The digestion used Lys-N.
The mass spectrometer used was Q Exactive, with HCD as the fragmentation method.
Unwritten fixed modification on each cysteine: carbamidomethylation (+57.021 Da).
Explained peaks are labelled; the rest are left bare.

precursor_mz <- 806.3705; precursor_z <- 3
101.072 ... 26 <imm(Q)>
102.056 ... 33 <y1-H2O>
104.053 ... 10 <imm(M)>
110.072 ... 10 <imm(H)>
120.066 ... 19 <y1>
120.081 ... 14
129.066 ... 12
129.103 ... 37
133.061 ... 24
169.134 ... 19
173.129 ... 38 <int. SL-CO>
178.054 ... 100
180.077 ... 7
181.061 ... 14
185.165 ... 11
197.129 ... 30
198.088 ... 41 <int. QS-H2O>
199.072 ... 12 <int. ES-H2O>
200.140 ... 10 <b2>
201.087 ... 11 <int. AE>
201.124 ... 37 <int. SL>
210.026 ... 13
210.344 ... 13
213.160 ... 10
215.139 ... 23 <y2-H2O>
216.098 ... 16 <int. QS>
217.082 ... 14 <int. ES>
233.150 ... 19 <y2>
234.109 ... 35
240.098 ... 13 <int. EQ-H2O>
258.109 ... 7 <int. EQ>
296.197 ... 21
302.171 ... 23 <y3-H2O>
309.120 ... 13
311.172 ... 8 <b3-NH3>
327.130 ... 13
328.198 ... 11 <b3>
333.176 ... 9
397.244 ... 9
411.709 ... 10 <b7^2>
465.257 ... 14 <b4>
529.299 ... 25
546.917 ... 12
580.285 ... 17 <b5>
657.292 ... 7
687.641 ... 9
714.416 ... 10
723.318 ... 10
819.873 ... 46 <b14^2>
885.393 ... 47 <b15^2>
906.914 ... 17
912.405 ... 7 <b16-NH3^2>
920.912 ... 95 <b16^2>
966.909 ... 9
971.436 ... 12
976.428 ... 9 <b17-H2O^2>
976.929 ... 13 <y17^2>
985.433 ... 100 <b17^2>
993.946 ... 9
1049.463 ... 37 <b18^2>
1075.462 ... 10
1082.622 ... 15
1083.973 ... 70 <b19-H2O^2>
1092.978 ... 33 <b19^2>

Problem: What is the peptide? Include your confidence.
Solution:
1. KAQHDLEESEERADMAEQSLT: 99%

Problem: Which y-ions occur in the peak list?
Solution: y1, y2 and y17.